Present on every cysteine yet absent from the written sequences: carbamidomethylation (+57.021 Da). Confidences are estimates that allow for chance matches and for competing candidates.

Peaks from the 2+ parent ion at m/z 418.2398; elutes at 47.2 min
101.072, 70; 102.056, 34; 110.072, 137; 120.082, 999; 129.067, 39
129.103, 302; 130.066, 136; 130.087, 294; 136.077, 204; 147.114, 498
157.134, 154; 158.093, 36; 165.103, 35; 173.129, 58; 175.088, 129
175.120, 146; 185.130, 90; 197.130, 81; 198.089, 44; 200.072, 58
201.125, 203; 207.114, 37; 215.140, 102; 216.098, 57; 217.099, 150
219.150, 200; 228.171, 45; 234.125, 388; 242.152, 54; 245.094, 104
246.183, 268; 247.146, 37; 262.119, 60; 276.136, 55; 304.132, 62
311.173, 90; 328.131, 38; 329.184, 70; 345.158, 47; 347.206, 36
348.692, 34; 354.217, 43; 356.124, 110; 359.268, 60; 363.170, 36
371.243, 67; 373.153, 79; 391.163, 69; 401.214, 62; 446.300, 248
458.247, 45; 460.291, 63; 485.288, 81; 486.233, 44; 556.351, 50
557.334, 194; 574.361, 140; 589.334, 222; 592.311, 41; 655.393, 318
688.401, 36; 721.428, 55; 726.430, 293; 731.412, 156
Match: NFQSIVK (confidence 99%)
Modified residues: none | Calculated mass: 834.4600 Da | Precursor error: +6.1 ppm | Matched intensity: 56% | Bonds covered: 6 of 6 | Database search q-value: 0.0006 | Protein match: Aspartate transaminase (AAT1, A0A1D8PHC9) | Position in protein: 101-107 | Neutral mass: 834.465 Da | Order not fixed by the main ion series: none
Matched peaks: 101.072: immonium Q; 120.082: immonium F; 129.103: y1-H2O; 130.087: y1-NH3; 147.114: y1; 173.129: internal SI-CO; 198.089: internal QS-H2O; 201.125: internal SI; 215.140: y4-NH3^2+; 216.098: internal QS; 228.171: y2-H2O; 234.125: a2; 245.094: b2-NH3; 246.183: y2; 262.119: b2; 276.136: internal FQ; 311.173: internal QSI-H2O; 329.184: internal QSI; 345.158: internal FQS-H2O; 359.268: y3; 363.170: internal FQS; 373.153: b3-NH3; 446.300: y4; 556.351: y5-H2O; 557.334: y5-NH3; 574.361: y5; 721.428: y6
Further peaks fit a co-eluting peptide: FVELATR (2+), giving 175.120: y1; 247.146: b2; 347.206: y3; 460.291: y4; 589.334: y5; 688.401: y6

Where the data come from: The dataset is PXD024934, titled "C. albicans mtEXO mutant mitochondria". The specimen is from Candida albicans. Conditions of this sample: material: isolated mitochondria; extract: FASP trypsin digest. The proteins had been digested by trypsin. Acquisition: HCD on LTQ Orbitrap Elite.